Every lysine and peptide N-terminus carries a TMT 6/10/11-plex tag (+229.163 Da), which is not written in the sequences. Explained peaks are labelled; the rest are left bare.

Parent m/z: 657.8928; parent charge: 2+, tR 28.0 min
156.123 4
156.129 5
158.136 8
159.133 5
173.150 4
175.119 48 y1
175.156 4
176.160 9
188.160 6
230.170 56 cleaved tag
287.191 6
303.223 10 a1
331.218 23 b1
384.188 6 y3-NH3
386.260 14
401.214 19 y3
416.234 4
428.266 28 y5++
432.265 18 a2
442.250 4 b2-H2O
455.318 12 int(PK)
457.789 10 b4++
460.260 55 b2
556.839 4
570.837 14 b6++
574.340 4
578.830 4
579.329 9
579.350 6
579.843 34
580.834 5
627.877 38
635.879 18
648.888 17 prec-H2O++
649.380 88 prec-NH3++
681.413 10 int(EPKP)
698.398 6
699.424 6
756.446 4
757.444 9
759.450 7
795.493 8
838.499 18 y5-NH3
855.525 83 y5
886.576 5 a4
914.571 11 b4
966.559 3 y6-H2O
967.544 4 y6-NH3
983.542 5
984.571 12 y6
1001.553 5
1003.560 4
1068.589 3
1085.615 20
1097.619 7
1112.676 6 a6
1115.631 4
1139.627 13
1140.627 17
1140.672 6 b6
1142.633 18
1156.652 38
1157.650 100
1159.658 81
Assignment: TEPKPER
P(correct): 70%
Precursor neutral mass: 1313.771 Da

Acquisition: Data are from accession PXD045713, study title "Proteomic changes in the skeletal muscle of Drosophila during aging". Source species: Drosophila melanogaster. Sample details: run type: fraction series; strain: w1118; material: thorax (skeletal muscle), male; mixed conditions: age 1 week and 8 weeks; fraction: 9. Proteolytic enzyme: trypsin. Fragmentation by HCD; spectra measured on Orbitrap Fusion.